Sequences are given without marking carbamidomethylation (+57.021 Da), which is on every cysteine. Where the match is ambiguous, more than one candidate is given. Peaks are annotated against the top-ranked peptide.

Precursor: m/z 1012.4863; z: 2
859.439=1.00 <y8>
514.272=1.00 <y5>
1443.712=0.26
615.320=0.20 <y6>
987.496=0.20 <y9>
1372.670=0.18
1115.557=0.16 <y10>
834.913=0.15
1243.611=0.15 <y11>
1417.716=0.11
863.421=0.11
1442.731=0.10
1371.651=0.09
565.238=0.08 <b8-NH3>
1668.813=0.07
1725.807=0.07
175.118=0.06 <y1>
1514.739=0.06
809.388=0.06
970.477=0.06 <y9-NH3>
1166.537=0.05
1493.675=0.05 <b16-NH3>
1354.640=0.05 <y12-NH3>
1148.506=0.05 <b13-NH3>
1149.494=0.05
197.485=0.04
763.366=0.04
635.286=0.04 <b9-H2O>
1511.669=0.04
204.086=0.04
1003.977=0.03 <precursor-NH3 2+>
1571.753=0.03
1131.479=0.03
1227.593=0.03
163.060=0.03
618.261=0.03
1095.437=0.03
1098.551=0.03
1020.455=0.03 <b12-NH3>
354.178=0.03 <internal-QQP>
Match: GNGAGPGAAQQQQPFTPGGQR - 0.90
Mods: none; Elemental formula: C84H130N30O29; Theoretical neutral mass: 2022.9620 Da; Share of listed intensity explained: 65%; Protein match: Hyphal anastamosis-8 protein (SMACR_00631, A0A8S8ZWK7); Species: Sordaria macrospora; Observed mass: 2022.958 Da

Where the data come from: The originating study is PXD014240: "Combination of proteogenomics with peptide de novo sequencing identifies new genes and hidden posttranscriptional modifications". The sample is from Sordaria macrospora. Recorded for this sample: strain: R19027 (wild type); genotype: wild type; genome: PRJNA391581; material: mycelium; time: 7 days; medium: BMM liquid medium; method: trypsin digestion, pH 8. Digestion enzyme: trypsin.